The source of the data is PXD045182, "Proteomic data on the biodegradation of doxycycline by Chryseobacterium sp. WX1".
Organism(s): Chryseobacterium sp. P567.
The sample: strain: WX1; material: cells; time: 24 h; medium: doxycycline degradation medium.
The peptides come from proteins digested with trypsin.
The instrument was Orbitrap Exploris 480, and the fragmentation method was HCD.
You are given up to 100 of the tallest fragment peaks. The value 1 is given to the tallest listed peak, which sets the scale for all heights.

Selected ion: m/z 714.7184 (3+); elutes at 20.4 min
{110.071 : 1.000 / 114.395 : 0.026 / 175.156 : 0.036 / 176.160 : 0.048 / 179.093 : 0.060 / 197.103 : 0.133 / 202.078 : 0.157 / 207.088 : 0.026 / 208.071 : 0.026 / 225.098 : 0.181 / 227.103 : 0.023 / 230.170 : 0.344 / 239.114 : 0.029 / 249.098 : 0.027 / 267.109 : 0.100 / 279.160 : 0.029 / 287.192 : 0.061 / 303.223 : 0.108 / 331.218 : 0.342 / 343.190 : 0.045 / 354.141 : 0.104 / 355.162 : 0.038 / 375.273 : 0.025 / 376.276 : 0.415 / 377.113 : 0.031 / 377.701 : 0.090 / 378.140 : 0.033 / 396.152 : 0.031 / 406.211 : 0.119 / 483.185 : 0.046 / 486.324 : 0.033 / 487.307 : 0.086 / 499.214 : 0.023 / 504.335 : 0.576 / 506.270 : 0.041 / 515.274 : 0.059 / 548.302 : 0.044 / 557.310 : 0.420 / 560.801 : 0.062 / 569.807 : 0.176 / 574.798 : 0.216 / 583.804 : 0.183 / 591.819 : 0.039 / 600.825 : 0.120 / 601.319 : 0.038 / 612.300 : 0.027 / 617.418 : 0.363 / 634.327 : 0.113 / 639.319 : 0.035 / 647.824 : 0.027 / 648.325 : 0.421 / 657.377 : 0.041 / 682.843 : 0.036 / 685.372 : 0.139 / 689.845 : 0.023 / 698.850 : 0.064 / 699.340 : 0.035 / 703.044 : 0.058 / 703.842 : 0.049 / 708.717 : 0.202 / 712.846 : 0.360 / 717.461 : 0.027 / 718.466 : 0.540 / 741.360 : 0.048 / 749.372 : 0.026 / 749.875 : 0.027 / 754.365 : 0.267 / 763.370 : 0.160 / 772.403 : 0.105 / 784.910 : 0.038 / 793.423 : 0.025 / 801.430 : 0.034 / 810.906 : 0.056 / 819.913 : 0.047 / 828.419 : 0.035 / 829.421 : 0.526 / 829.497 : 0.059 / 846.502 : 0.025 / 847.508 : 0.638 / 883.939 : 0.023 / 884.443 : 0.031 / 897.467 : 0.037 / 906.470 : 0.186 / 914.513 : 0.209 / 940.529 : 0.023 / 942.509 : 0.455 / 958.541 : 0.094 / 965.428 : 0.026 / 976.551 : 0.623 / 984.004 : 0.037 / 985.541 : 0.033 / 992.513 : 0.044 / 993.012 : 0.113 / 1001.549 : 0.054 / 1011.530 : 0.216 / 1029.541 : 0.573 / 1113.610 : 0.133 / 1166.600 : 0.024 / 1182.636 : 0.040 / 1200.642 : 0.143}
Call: [TMT6plex]-TPEQSGISHEETLQK[TMT6plex] [0.99]
Calculated mass: 2141.1370 Da; Precursor mass error: -1.7 ppm; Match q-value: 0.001; Neutral mass: 2141.133 Da; Residues the ladder does not order: P2-E3
Marked peaks: 110.071 imm. H, 197.103 internal SH-CO, 207.088 internal SH-H2O, 225.098 internal SH, 227.103 internal PE, 230.170 whole tag, 239.114 internal HE-CO, 249.098 internal HE-H2O, 267.109 internal HE, 303.223 a1+, 331.218 b1+, 354.141 internal SHE, 355.162 internal PEQ, 376.276 y1+, 378.140 internal HEE-H2O, 396.152 internal HEE, 483.185 internal SHEE, 486.324 y2-H2O+, 487.307 y2-NH3+, 499.214 internal PEQSG, 504.335 y2+, 548.302 y7-H2O++, 557.310 b3+, 574.798 b9-H2O++, 583.804 b9++, 591.819 y8-H2O++, 600.825 y8++, 612.300 internal PEQSGI, 617.418 y3+, 639.319 b10-H2O++, 648.325 b10++, 657.377 a4+, 685.372 b4+, 703.842 b11-H2O++, 708.717 parent-H2O+++, 712.846 b11++, 718.466 y4+, 754.365 b12-H2O++, 763.370 b12++, 772.403 b5+, 784.910 y12-NH3++, 793.423 y12++, 801.430 a6+, 810.906 b13-H2O++, 819.913 b13++, 829.421 b6+, 829.497 y5-H2O+, 847.508 y5+, 883.939 b14++, 884.443 b14++ isotope, 897.467 y14-H2O++, 906.470 y14++, 914.513 a7+, 942.509 b7+, 958.541 y6-H2O+, 976.551 y6+, 1001.549 a8+, 1011.530 b8-H2O+, 1029.541 b8+, 1113.610 y7+, 1166.600 b9+, 1182.636 y8-H2O+, 1200.642 y8+